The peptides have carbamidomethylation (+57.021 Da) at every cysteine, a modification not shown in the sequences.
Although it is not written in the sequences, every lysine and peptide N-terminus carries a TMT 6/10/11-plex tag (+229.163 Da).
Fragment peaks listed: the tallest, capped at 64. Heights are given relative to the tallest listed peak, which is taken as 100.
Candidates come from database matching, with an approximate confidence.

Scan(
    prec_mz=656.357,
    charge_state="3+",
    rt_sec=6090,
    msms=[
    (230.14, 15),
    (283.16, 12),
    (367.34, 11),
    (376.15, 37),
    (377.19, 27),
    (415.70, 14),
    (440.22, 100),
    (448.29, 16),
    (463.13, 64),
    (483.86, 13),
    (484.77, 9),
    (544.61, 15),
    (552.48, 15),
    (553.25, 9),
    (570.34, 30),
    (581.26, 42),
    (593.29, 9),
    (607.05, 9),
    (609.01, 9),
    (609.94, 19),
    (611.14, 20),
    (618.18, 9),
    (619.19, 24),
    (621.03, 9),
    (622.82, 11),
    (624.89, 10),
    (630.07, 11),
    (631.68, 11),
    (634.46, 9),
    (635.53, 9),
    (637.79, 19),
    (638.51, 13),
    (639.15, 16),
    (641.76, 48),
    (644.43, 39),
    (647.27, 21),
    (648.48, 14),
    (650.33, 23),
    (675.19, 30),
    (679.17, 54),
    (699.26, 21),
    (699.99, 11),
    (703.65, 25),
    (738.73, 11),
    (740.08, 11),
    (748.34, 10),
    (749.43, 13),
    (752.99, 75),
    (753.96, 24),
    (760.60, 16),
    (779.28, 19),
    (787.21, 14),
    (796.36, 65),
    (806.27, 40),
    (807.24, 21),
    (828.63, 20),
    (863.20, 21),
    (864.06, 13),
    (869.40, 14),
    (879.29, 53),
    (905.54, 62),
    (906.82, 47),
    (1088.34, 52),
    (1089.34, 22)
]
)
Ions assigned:
  376.15 y1+
  440.22 y6++
  463.13 y2+
  544.61 b8++
  581.26 y9++
  593.29 b9++
  619.19 y4+
  650.33 p-H2O+++
  675.19 b10++
  703.65 b11++
  752.99 b12++
  787.21 b13-H2O++
  796.36 b13++
  806.27 b5+
  807.24 b5+ iso1
  863.20 b6+
  864.06 b6+ iso1
  879.29 y6+
  1088.34 b8+
  1089.34 b8+ iso1
ID: MNM[Oxidation]LAGPQPYGVSK
Conf.: 75%
Other contenders: M[Oxidation]NMLAGPQPYGVSK 15%
The doubt is over which residue is modified.
Organism: Mus musculus | Observed mass: 1966.049 Da

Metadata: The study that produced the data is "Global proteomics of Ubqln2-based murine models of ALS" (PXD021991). Organisms in this study: Homo sapiens and Mus musculus. The sample: material: hippocampus; tmt channels: Ubqln2 knockout and wild type littermates mixed; method: TMT10-plex SPS-MS3, Orbitrap Fusion; fraction: 8. The digesting enzyme was trypsin. Method used for fragmentation: CID. Expect fragment mass errors of up to 0.5 m/z.